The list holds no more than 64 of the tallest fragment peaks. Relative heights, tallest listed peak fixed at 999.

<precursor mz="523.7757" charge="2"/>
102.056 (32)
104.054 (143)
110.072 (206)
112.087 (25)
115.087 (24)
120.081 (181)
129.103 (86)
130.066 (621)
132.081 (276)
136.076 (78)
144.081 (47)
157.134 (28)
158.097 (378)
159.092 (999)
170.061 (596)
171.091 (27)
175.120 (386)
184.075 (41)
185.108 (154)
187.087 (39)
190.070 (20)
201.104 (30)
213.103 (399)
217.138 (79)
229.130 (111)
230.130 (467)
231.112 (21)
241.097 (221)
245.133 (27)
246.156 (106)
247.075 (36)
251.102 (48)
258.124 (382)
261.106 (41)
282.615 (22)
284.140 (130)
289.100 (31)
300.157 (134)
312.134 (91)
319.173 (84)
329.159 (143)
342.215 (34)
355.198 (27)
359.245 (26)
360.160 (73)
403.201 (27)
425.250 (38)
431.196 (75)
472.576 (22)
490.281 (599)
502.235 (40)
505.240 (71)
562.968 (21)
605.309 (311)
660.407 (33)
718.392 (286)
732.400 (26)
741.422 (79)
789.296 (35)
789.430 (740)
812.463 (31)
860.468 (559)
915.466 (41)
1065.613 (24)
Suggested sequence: WAALDMIAR
Confidence in the match: very high, 99%
Calculated mass: 1045.5379 Da
Intensity explained: 56%
Cleavages seen: 7 of 8
Neutral mass: 1045.537 Da
Peak identities: 104.054 (immonium M), 112.087 (immonium R-NH3), 159.092 (immonium W), 175.120 (y1), 217.138 (int(MI-CO)), 229.130 (y2-NH3), 230.130 (a2), 245.133 (int(MI)), 246.156 (y2), 247.075 (int(DM)), 258.124 (b2), 300.157 (int(ALD)), 329.159 (b3), 342.215 (y3-NH3), 360.160 (int(LDM)), 431.196 (int(ALDM)), 490.281 (y4), 605.309 (y5), 718.392 (y6), 789.430 (y7), 860.468 (y8)

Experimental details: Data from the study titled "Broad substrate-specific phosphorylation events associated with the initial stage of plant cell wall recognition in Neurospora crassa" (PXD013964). This one is from Neurospora crassa. Sample conditions: strain: FGSC 2489; genotype: wild type; medium: Vogel's salts, pre-grown on 2% sucrose; treatment: D-xylose; dose: 2 mM; time: 2 minute. Peptides were generated by digestion with trypsin. Analysis was carried out on Q Exactive.